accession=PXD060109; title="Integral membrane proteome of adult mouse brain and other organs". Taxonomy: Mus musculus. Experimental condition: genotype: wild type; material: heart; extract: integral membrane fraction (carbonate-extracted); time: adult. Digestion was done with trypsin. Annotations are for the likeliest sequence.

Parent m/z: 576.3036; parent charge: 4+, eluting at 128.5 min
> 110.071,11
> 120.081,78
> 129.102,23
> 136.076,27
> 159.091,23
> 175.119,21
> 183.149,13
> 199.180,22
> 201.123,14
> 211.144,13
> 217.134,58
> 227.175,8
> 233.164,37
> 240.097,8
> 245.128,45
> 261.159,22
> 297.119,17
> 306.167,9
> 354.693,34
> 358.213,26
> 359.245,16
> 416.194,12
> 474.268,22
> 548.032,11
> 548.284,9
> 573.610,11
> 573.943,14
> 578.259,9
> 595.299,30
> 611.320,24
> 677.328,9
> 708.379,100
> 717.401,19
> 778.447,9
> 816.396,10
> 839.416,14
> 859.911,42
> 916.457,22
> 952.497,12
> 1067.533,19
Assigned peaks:
m/z 175.12: y1
m/z 474.27: y4
m/z 611.32: y5
m/z 306.17: y5^2
m/z 708.38: y6
m/z 354.69: y6^2
m/z 839.42: y7
m/z 952.50: y8
m/z 1067.53: y9
m/z 816.40: y14^2
m/z 859.91: y15^2
m/z 573.61: y15^3
m/z 916.46: y16^2
m/z 548.03: y19^4
m/z 211.14: b2
m/z 358.21: b3
m/z 183.15: a2
m/z 199.18: int. LL-28
m/z 201.12: int. LS
m/z 217.13: int. PF-28
m/z 227.18: int. LL
m/z 233.16: int. FL-28
m/z 245.13: int. PF
m/z 261.16: int. FL
m/z 110.07: immonium H
m/z 120.08: immonium F
m/z 136.08: immonium Y
m/z 548.28: y19^4 iso1
m/z 573.94: y15^3 iso1
Best match: IPFLLSGTS[Formyl]YKDLMPHDLAR (50%); or IPFLLSGT[Formyl]SYKDLMPHDLAR (30%); or IPFLLSGTSYK[Formyl]DLMPHDLAR (5%)
The doubt is over which residue is modified.
Species: Mus musculus